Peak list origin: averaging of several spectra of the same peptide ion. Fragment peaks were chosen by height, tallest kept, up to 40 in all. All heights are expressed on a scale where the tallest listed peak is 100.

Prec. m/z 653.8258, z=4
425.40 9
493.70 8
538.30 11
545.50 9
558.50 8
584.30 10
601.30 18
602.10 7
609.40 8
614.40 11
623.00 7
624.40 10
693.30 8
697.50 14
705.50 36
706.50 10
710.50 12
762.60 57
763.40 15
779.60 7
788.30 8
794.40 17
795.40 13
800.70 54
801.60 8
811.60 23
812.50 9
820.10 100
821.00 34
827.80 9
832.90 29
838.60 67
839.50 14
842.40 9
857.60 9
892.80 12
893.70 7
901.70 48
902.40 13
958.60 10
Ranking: {"VNKLELNYDNFM[Oxidation]EEFTAILHR": "high, 99%"}
Elemental formula: C117H178N30O36S
Explained intensity: 66%
Cleavages seen: 15 of 20
Protein: Tol-Pal system protein TolQ (tolQ, P0ABU9)
Location: 199-219
Labelled peaks: y3 = 425.40 | y4 = 538.30 | y5 = 609.40 | y6 = 710.50 | y7 = 857.60 | y8²⁺ = 493.70 | y9²⁺ = 558.50 | y11²⁺ = 705.50 | y12²⁺ = 762.60 | y13²⁺ = 820.10 | y14²⁺ = 901.70 | y15²⁺ = 958.60 | y19³⁺ = 800.70 | y20³⁺ = 838.60 | b5 = 584.30 | b6 = 697.50 | b7 = 811.60 | b9²⁺ = 545.50 | y10-H2O²⁺ = 623.00 | b7 M+1 = 812.50

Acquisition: The origin of the sample is Escherichia coli. Fragment ions were generated by CID. Fragment tolerance: 0.5 m/z.